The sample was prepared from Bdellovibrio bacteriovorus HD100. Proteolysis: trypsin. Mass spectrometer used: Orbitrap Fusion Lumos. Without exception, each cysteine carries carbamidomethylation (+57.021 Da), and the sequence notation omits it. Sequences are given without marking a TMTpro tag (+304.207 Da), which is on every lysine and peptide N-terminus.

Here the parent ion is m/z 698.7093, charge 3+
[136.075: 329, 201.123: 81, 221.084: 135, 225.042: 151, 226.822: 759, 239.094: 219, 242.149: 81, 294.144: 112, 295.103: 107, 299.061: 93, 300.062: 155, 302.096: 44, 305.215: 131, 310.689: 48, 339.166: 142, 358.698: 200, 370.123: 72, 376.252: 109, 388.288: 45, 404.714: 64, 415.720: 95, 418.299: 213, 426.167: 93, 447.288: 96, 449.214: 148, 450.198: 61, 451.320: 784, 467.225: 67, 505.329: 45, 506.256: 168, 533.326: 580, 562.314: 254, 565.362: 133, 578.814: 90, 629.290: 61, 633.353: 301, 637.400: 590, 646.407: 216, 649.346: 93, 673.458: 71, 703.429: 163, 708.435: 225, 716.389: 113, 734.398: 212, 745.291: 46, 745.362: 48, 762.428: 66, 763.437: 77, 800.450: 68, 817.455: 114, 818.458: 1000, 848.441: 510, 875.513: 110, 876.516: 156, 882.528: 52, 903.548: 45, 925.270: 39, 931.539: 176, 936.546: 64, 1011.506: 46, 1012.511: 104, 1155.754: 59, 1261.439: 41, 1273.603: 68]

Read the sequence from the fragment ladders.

The precursor at m/z 698.7093, charge 3+, has a neutral mass of 2093.106 Da.

Starting from water plus a proton (19.018), the y series reads from the C-terminus:
y1 451.320: +432.302 = K(+304.21)
y2 637.400: +186.080 = W
y3 708.435: +71.035 = A
y5 936.546: +228.111 = a gap that fits D + L/I, or E + V, or M + P (order open)
Gap from the last y ion to MH+: 1157.57 = an unassigned stretch

Starting from a proton (1.007), the b series reads from the N-terminus:
b1 376.252: +375.245 = A with the terminal +304.21
b2 447.288: +71.036 = A
b3 562.314: +115.026 = D
b4 633.353: +71.039 = A
b5 734.398: +101.045 = T
b6 848.441: +114.043 = N
b7 1011.506: +163.065 = Y
b9 1273.603: +262.097 = a gap that fits D + F, or M + M (order open)

Given the precursor mass, the b ion at 1011.506 and the y ion at 936.546 break bonds that are 147.07 apart: F
Given the precursor mass, the b ion at 1273.603 and the y ion at 936.546 break bonds that are 115.03 apart: D
Given the precursor mass, the b ion at 1273.603 and the y ion at 708.435 break bonds that are 113.08 apart: L/I

matched_peptide = AADATNYFDLAWK; calculated_mass = 2093.108 Da. Caveat: nothing in these steps tells L from I.

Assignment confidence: 99%
Peaks accounted for:
- y(1), 451.320
- y(2), 637.400
- b(6), 848.441
- Imm-Y, 136.075
- b(4), 633.353
- b(3), 562.314
- y(3), 708.435
- b(5), 734.398
- cleaved tag, 305.215
- b(5)-H2O, 716.389
- b(1), 376.252
- b(2), 447.288
- internal YFD, 426.167
- b(9), 1273.603
- y(5), 936.546
- internal ATNY, 450.198
- y(2)-NH3²⁺, 310.689
- b(7), 1011.506